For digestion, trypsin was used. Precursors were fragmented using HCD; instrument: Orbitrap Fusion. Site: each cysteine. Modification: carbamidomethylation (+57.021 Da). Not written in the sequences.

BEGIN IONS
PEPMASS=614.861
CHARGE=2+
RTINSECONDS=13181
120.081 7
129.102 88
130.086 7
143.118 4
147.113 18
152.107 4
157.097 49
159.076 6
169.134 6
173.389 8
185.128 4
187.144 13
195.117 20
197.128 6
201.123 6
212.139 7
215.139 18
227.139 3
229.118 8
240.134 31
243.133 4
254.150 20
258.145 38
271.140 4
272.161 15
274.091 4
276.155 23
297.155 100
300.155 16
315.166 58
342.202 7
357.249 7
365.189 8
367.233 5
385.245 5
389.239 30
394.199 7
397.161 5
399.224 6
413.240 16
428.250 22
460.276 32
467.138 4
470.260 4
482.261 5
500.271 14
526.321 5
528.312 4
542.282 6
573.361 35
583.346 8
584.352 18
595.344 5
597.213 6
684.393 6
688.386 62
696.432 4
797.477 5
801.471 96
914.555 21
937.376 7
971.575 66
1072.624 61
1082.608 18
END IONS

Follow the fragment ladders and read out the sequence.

The precursor at m/z 614.861 with charge 2+ has a neutral mass of 1227.707 Da.

Series: y; read from: C-terminus; start: water plus a proton (19.018):
y1 147.113: +128.095 = K
y2 276.155: +129.042 = E
y3 389.239: +113.084 = L/I
y4 460.276: +71.037 = A
y5 573.361: +113.085 = L/I
y6 688.386: +115.025 = D
y7 801.471: +113.085 = L/I
y8 914.555: +113.084 = L/I
y9 971.575: +57.020 = G
y10 1072.624: +101.049 = T
From the final y ion to the full peptide (MH+): 156.09 = a mass that would fit R, or G + V

b series, reading in from the N-terminus, initial value a proton (1.007):
b? 157.097: +156.090 = a mass that would fit R, or G + V
b? 258.145: +101.048 = T
b? 315.166: +57.021 = G
b? 428.250: +113.084 = L/I
b? 1082.608: +654.358 = an unresolved gap
Subtract the last b ion from the whole peptide (MH+, less water): 128.10 = K

That gives {156.090}TGLLDLALEK; these steps do not settle the rest. I and L are not distinguished.

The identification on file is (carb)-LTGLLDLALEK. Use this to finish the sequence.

156.090 Da is (carb)-L, whose residues add up to 156.090.
The whole peptide comes to 1227.707 Da, against 1227.707 measured.

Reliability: high, 90%
Annotation: 129.10 is a1; 130.09 is y1-NH3; 147.11 is y1; 157.10 is b1; 159.08 is internal TG; 185.13 is internal LA; 201.12 is internal LD-CO; 215.14 is internal LE-CO; 229.12 is internal LD; 240.13 is b2-H2O; 243.13 is internal LE; 254.15 is internal TGL-H2O; 258.15 is b2; 272.16 is internal TGL; 276.16 is y2; 297.16 is b3-H2O; 300.16 is internal DLA; 315.17 is b3; 342.20 is internal LLD; 385.25 is internal TGLL; 389.24 is y3; 399.22 is internal GLLD; 413.24 is internal LDLA; 428.25 is b4; 460.28 is y4; 573.36 is y5; 688.39 is y6; 801.47 is y7; 914.56 is y8; 971.58 is y9; 1072.62 is y10; 1082.61 is b10